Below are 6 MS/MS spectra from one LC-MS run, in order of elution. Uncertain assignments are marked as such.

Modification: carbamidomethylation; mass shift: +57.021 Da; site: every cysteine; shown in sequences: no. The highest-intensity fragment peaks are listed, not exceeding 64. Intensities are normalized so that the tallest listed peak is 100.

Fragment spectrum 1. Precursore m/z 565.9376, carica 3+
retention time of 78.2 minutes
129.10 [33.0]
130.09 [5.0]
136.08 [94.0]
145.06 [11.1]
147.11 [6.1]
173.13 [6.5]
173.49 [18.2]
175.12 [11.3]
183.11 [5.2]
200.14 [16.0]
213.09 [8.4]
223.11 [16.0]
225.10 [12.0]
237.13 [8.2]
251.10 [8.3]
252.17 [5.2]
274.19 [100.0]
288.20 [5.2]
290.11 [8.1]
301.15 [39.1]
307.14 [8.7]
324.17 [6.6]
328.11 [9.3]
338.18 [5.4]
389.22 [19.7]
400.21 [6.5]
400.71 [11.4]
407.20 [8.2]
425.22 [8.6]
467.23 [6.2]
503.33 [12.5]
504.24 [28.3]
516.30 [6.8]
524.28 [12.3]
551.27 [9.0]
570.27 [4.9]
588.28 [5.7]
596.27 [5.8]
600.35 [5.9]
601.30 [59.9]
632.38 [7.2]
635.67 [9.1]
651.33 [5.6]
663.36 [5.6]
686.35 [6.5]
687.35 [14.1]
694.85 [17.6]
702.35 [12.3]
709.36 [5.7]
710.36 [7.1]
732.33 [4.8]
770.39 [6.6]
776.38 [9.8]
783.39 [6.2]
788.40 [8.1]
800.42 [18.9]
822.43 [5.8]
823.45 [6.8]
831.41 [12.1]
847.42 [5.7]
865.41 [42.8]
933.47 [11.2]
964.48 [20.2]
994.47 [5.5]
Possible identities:
- GSYSLSHVYTPN[Deamidated]DVR | 99%
Formula: C74H110N20O26
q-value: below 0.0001
From protein: Beta-hexosaminidase subunit beta (Hexb, P20060)
Assigned peaks:
136.08,Y immonium
145.06,b2
175.12,y1
213.09,internal-PN[Deamidated]
223.11,internal-SY-CO
225.10,internal-SH
237.13,internal-HV
251.10,internal-SY
274.19,y2
290.11,b3-H2O
301.15,y5^2
324.17,internal-SHV
328.11,internal-PN[Deamidated]D
338.18,internal-LSH
389.22,y3
407.20,b8-H2O^2
425.22,internal-SLSH
504.24,y4
551.27,y9^2
601.30,y5
651.33,y11^2
686.35,y12-NH3^2
694.85,y12^2
702.35,y6
732.33,b7
776.38,y13^2
831.41,b8
865.41,y7
964.48,y8
994.47,b9

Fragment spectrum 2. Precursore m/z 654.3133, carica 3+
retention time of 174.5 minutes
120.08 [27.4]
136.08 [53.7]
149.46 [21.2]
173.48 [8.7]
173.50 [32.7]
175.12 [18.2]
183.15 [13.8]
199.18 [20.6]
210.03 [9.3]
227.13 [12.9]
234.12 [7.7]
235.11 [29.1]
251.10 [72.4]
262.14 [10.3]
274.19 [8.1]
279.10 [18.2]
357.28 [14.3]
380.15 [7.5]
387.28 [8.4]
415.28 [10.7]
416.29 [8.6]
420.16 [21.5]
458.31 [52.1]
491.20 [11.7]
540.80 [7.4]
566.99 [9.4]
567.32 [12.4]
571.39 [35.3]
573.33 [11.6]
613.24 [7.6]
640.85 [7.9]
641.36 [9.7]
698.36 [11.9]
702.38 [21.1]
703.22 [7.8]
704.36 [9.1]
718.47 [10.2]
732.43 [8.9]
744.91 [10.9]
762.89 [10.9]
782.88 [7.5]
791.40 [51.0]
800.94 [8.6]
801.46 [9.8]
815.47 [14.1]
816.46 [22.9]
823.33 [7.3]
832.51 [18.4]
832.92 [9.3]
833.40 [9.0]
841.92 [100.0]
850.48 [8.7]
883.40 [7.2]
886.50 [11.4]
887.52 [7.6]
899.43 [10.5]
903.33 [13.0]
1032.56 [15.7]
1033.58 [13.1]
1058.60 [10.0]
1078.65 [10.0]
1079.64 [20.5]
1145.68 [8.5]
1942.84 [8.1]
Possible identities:
- DYTGEDVTPENFLAVLR + a sodium ion in place of a proton (+21.982 Da) (site open) | 90%
From protein: Legumain (Lgmn, O89017)
Assigned peaks:
120.08,F immonium
136.08,Y immonium
175.12,y1
251.10,a2
279.10,b2
380.15,b3
387.28,y3
458.31,y4
571.39,y5
698.36,y12^2
703.22,b6
718.47,y6
762.89,y13^2
782.88,y14-NH3^2
791.40,y14^2
832.51,y7
832.92,y15-H2O^2
841.92,y15^2
903.33,b8
1058.60,y9

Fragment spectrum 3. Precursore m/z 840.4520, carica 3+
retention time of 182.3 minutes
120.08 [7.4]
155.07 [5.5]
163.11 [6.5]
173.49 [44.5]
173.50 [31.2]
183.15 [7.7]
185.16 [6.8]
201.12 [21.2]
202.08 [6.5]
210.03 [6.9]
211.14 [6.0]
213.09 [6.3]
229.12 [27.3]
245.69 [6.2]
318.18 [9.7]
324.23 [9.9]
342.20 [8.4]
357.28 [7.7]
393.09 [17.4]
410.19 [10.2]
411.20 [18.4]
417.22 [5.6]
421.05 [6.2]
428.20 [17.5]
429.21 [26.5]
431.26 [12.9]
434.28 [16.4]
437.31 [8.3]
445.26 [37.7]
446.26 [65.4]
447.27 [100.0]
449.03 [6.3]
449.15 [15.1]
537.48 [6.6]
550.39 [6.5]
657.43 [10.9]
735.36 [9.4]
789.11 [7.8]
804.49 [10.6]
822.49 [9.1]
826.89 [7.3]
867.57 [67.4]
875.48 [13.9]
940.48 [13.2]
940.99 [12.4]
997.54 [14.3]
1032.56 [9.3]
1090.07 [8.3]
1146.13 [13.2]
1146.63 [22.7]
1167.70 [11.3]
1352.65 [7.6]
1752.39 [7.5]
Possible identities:
- VELNALMTDETISNVPILILGNK with a sodium ion in place of a proton (+21.982 Da); the site is not settled | 40%
Assigned peaks:
201.12,a2
229.12,b2
318.18,y3
324.23,internal-PIL
342.20,b3
431.26,y4
434.28,y8^2
437.31,internal-PILI
657.43,y6
867.57,y8
940.48,y17^2
1032.56,y19^2
1146.13,y21^2
1146.63,y21^2 iso1
1167.70,y11
1352.65,b12

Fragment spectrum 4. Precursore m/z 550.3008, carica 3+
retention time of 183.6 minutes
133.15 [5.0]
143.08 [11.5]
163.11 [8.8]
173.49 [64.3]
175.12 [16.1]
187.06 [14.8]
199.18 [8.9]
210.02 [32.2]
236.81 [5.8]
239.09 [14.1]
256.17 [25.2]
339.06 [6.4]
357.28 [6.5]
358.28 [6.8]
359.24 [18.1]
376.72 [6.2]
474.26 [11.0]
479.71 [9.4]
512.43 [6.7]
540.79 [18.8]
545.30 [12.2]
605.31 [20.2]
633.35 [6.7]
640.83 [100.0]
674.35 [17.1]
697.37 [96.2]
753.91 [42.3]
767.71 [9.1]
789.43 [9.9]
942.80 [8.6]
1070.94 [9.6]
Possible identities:
- AALLAELASLEADALR with a sodium ion in place of a proton (+21.982 Da); the site is not settled | 90%
From protein: UDP-N-acetylhexosamine pyrophosphorylase-like protein 1 (Uap1l1, Q3TW96)
Assigned peaks:
143.08,b2
175.12,y1
256.17,b3
359.24,y3
474.26,y4
540.79,y10^2
545.30,y5
605.31,y11^2
640.83,y12^2
697.37,y13^2
753.91,y14^2
789.43,y15^2

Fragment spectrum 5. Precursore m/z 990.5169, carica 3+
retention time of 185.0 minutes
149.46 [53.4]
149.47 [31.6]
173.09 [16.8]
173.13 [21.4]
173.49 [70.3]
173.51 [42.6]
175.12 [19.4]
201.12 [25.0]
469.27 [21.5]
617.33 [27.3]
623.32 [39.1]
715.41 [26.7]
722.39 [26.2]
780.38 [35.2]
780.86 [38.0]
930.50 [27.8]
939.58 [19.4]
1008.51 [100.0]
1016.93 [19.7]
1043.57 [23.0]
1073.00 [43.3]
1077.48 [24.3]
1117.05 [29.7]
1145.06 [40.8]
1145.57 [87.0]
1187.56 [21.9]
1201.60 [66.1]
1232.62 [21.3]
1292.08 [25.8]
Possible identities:
- LLNQVLGSEPPPVCAESLLSQAVEQLR with a sodium ion in place of a proton (+21.982 Da); the site is not settled | 40%
Assigned peaks:
175.12,y1
469.27,b4
715.41,y6
930.50,y8
1008.51,y18^2
1043.57,y9
1145.06,y21^2
1145.57,y21^2 iso1
1201.60,y22^2

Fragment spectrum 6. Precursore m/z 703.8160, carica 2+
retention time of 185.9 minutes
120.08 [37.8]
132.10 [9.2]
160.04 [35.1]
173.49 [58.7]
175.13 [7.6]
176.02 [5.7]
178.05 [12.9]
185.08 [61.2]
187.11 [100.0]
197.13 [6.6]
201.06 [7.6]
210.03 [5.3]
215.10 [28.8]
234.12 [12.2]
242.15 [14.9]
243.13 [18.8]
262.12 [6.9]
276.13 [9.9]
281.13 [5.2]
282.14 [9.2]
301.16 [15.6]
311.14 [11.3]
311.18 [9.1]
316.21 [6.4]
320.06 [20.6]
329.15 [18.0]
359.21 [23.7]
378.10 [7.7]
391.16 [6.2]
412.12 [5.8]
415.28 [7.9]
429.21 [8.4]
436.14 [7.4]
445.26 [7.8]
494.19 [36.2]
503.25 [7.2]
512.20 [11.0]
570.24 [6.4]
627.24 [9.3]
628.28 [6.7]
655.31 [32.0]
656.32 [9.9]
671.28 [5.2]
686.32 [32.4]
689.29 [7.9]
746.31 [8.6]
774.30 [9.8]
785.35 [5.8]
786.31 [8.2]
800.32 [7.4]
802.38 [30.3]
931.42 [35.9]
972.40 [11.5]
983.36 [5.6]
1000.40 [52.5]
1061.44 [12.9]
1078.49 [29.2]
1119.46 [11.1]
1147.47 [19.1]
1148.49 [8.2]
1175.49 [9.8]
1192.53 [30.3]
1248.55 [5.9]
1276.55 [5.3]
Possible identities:
- DVNFEFPEFQL + a sodium ion in place of a proton (+21.982 Da) (site open) | 90%
From protein: Small ribosomal subunit protein eS7 (Rps7, P62082)
Assigned peaks:
120.08,F immonium
132.10,y1
187.11,a2
215.10,b2
242.15,y2-H2O
329.15,b3
627.24,b5
746.31,a6
774.30,b6
931.42,y7
972.40,a8
1000.40,b8
1078.49,y8
1147.47,b9
1175.49,y9-NH3
1192.53,y9

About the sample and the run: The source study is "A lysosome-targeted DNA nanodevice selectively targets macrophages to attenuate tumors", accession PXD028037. Material from Mus musculus was analysed. The study asks why tumor-associated macrophages cross-present antigens poorly, linking this to hyperactive lysosomal cysteine protease activity, and tests a lysosome-targeted DNA nanodevice (E64-DNA) that inhibits these proteases in mouse tumor models. Proteomics compared whole-cell lysates of M1 and M2 bone marrow-derived macrophages and sorted M1-like and M2-like tumor-associated macrophages. The protein sample was treated with trypsin for digestion. The instrument was Orbitrap Fusion Lumos, and the fragmentation method was HCD.